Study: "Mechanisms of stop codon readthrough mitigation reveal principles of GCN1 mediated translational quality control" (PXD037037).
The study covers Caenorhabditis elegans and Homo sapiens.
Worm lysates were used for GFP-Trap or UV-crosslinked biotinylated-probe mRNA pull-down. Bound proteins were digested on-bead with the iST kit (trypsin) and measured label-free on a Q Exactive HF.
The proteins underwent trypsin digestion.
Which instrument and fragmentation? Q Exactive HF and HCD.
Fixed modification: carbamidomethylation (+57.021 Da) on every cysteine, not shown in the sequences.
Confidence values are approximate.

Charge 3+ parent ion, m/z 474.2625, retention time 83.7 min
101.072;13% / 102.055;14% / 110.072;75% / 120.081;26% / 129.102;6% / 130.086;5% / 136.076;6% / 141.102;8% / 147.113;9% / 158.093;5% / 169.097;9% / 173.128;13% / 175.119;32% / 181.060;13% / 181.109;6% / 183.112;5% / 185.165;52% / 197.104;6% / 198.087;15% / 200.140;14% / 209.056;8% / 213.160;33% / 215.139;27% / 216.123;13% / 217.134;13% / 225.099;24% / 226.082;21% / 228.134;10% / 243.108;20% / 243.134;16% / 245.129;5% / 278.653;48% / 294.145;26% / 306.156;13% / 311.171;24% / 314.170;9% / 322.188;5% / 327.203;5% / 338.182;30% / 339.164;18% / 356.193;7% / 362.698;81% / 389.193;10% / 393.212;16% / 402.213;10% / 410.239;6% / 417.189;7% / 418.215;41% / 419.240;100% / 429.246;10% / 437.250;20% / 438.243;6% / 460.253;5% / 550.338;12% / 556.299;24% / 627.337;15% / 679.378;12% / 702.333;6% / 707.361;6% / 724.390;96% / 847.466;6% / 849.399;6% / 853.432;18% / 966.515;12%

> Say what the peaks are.
175.119 is y1 +R, 322.188 is y2 +F, 419.240 is y3 +P, 556.299 is y4 +H, 278.653 is y4^2, 627.337 is y5 +A, 314.170 is y5^2, 724.390 is y6 +P, 362.698 is y6^2, 853.432 is y7 +E, 966.515 is y8 +I, 243.108 is b2 +QN, 356.193 is b3 +I, 158.093 is y1-NH3, 402.213 is y3-NH3, 707.361 is y6-NH3, 418.215 is y7-H2O^2, 225.099 is b2-H2O, 226.082 is b2-NH3, 338.182 is b3-H2O, 339.164 is b3-NH3, 437.250 is b4-H2O, 550.338 is b5-H2O, 679.378 is b6-H2O, 847.466 is b8-H2O, 101.072 is a1, 141.102 is internal PA-CO, 169.097 is internal PA, 185.165 is internal IV-CO, 200.140 is internal NI-CO, 213.160 is internal IV, 215.139 is internal IE-CO, 217.134 is internal PF-CO, 228.134 is internal NI, 243.134 is internal IE, 245.129 is internal PF, 306.156 is internal PAH, 327.203 is internal NIV, 102.055 is imm. E, 110.072 is imm. H, 120.081 is imm. F

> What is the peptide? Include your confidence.
#1 QNIVIEPAHPFR | 99%

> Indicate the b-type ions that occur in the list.
b2 and b3.

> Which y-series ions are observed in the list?
y1, y2, y3, y4, y5, y6, y7 and y8.

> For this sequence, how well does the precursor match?
Error in ppm: +2.4 (calculated m/z 474.2614).